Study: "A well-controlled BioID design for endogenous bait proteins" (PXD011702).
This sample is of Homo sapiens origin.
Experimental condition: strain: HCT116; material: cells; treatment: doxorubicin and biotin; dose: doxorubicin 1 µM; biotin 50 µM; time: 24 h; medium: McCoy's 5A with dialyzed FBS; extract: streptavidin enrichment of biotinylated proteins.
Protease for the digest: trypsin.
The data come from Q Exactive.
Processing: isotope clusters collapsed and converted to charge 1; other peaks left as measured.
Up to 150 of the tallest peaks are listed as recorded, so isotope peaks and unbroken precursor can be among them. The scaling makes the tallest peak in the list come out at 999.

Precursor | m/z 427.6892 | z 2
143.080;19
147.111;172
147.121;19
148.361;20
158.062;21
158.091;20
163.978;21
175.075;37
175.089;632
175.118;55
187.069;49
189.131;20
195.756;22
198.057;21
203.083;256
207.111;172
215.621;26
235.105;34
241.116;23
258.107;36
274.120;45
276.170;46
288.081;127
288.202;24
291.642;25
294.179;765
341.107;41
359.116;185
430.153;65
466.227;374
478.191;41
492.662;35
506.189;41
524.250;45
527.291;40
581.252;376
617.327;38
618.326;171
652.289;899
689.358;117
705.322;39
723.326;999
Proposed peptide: MAADGDFK (prob. 0.99)
Calculated mass: 853.3640 Da; Matched intensity: 80%; Bonds covered: 6 of 7; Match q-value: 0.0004; Source protein: Galectin-1 (LGALS1, P09382); Location: 121-128
Peaks accounted for: 143.080 [int AA]; 147.111 [y1]; 175.089 [a2]; 187.069 [int AD]; 203.083 [b2]; 258.107 [int AAD]; 274.120 [b3]; 276.170 [y2-H2O]; 288.081 [int DGD]; 294.179 [y2]; 359.116 [int ADGD]; 466.227 [y4]; 581.252 [y5]; 652.289 [y6]; 723.326 [y7]